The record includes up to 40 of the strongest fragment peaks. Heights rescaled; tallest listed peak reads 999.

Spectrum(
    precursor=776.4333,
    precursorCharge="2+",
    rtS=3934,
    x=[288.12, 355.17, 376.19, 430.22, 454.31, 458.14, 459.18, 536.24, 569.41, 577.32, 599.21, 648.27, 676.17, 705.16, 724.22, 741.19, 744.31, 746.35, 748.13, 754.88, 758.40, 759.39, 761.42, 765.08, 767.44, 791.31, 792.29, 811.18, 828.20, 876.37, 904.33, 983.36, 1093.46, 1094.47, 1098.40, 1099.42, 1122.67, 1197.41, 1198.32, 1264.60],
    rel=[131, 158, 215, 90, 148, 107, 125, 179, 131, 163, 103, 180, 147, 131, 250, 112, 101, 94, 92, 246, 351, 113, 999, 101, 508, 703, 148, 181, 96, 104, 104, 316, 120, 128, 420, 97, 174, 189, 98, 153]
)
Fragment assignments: 288.12 -> y(2), 648.27 -> y(6), 761.42 -> y(7), 876.37 -> y(8), 1122.67 -> y(10), 430.22 -> b(2), 577.32 -> b(3), 791.31 -> b(5), 904.33 -> b(6), 1264.60 -> b(10), 744.31 -> y(7)-NH3, 767.44 -> precursor-H2O²⁺, 792.29 -> b(5)+i
Assignment: (tmt)-SLFVDLGSSELR, almost certain, 99%
Calculated monoisotopic mass: 1550.8507 Da
Intensity explained: 44%
Protein match: Dedicator of cytokinesis protein 4 (DOCK4, Q8N1I0)
Observed mass: 1550.852 Da

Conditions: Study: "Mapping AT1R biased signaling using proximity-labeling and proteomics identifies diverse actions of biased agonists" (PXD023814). Sample origin: Homo sapiens. Sample conditions: material: cells (streptavidin-enriched proximity-labeled proteins); genotype: doxycycline-inducible AT1R-APEX overexpression; extract: biotin-streptavidin enrichment; method: TMT multiplexed labeling, Orbitrap. Cleaved with trypsin. Method used for fragmentation: CID. MS2 resolution: low (0.5 m/z tolerance).